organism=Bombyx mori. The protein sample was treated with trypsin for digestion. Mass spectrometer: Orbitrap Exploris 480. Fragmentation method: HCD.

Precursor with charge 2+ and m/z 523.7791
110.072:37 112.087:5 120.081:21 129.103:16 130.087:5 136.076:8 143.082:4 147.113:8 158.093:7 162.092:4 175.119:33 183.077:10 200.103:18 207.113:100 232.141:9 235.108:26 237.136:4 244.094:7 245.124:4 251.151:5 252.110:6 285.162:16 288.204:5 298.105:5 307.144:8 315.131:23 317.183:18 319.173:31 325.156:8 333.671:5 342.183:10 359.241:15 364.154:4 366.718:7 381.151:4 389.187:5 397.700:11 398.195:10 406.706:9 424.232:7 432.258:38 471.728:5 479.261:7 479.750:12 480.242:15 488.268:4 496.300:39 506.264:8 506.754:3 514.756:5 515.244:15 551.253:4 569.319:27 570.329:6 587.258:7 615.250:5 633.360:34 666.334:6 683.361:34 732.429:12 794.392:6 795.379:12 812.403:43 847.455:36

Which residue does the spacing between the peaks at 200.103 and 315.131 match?
Difference 115.028, in line with aspartate (D) (residue mass 115.027).

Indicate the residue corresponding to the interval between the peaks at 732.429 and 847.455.
Difference 115.026, in line with aspartate (D) (residue mass 115.027).

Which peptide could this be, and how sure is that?
* AQDVHHALR - 99%

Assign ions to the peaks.
* 496.300 = y4+
* 110.072 = Imm-H
* 847.455 = y7+
* 633.360 = y5+
* 175.119 = y1+
* 315.131 = b3+
* 317.183 = y5++
* 200.103 = b2+
* 359.241 = y3+
* 479.750 = y8-NH3++
* 732.429 = y6+
* 183.077 = b2-NH3+
* 366.718 = y6++
* 158.093 = y1-NH3+
* 479.261 = y8-H2O++
* 424.232 = y7++
* 288.204 = y2+
* 298.105 = b3-NH3+
* 112.087 = Imm-R-NH3

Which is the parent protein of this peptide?
Triosephosphate isomerase (Tpi, P82204), residues 181 to 189.

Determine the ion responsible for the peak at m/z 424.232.
Ion y7++ is the peak at m/z 424.232: the last 7 residues (DVHHALR), charge 2+.